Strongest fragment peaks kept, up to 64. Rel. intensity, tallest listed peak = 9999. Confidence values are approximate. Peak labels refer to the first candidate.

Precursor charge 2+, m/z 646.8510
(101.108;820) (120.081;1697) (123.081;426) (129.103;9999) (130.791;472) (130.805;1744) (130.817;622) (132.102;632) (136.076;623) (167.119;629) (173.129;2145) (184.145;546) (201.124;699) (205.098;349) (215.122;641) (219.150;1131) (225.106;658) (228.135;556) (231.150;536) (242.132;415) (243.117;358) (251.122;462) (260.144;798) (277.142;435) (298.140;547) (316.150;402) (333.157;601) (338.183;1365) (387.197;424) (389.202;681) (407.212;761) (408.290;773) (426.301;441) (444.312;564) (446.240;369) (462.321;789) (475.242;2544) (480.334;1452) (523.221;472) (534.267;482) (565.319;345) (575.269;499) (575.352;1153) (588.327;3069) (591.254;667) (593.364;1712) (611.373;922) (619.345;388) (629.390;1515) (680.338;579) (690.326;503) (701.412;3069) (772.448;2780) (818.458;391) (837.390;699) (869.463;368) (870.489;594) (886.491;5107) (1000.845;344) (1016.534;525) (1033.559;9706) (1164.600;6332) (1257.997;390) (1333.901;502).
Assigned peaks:
y2 +RY: 338.183
y3 +H: 475.242
y4 +I: 588.327
y5 +L: 701.412
y6 +A: 772.448
y7 +N: 886.491
y8 +F: 1033.559
y9 +M: 1164.600
b2 +KM: 260.144
b3 +F: 407.212
b7: 818.458
y7-NH3: 869.463
y8-NH3: 1016.534
b2-H2O: 242.132
b2-NH3: 243.117
b3-H2O: 389.202
b5-NH3: 575.269
a1: 101.108
int(FNA): 333.157
int(FNAL): 446.240
imm(F): 120.081
imm(Y): 136.076
Suggested sequence: KMFNALIHRY
Chance of being right: 0.99
Elemental formula: C60H93N17O13S
Error: +1.2 ppm
Matched intensity: 52%
Bond coverage: 8 of 9
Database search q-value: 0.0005
Protein: Microtubule-actin cross-linking factor 1, isoforms 1/2/3/4/5 (MACF1, Q9UPN3)
Location: 227-236
Taxon: Homo sapiens
Precursor neutral mass: 1291.687 Da
Residues the ladder does not order: R9-Y10

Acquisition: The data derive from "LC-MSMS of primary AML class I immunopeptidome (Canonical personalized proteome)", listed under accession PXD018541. The origin of the sample is Homo sapiens. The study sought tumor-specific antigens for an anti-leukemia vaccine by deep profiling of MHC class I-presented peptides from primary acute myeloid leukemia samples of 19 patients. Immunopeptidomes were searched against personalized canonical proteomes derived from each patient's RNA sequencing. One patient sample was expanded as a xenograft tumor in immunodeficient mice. Experimental condition: material: leukemic blasts; clinical group: acute myeloid leukemia; extract: MHC class I peptides. Digestion protocol: none (no protease). Recorded on Q Exactive HF.